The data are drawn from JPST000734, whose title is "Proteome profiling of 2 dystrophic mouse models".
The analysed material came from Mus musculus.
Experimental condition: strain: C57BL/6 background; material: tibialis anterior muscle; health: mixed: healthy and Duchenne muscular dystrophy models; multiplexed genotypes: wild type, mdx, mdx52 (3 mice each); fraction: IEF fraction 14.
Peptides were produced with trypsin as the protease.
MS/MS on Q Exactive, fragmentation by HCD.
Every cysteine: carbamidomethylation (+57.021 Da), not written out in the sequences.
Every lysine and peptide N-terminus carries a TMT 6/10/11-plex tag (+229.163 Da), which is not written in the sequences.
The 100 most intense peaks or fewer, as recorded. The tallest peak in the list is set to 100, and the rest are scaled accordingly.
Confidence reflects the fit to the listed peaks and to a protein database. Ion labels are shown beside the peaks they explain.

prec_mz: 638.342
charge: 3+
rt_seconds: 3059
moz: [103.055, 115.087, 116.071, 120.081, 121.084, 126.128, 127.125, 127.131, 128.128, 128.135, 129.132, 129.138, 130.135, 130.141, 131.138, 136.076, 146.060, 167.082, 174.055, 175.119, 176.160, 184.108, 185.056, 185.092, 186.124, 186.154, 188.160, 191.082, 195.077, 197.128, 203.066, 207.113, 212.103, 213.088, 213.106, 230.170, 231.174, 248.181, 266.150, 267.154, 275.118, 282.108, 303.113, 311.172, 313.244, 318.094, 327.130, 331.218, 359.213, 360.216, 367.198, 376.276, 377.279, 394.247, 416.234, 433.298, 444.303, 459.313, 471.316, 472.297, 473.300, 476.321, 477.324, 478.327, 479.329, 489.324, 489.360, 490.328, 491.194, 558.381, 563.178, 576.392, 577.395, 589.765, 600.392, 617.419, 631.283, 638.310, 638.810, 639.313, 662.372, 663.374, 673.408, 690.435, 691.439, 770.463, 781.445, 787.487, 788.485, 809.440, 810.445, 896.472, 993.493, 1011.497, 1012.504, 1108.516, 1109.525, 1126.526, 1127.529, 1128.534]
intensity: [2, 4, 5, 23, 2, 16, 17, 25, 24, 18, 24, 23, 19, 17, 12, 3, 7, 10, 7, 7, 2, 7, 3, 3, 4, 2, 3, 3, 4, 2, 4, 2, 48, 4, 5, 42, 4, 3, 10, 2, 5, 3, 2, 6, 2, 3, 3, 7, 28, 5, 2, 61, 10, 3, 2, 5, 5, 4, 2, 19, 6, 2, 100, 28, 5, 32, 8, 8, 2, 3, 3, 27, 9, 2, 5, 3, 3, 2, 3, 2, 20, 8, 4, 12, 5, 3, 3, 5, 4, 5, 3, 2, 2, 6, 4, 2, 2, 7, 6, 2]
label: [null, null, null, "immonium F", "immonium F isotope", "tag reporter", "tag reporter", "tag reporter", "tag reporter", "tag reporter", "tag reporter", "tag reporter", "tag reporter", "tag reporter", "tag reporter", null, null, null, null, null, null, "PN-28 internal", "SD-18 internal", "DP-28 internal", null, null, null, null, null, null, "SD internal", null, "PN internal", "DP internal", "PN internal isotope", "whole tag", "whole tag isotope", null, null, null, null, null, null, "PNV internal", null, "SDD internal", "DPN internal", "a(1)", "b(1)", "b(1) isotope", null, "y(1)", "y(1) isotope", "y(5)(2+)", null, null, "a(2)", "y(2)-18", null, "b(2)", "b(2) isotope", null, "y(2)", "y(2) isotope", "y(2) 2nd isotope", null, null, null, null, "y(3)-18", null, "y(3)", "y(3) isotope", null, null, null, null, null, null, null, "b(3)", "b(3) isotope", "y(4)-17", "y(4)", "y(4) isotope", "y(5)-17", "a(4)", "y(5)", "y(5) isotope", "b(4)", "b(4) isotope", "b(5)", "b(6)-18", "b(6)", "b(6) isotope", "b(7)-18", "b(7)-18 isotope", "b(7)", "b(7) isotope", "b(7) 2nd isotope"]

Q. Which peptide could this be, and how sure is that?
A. ELW(+3.99)FSDDPNVTK
Match probability: 0.90

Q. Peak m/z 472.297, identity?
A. The ion b(2) accounts for m/z 472.297: the first 2 residues (EL), charge 1+.

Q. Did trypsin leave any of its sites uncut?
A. Missed cleavages: none.

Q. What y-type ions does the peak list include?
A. y1, y2, y3, y4 and y5.

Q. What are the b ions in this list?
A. b1, b2, b3, b4, b5, b6 and b7.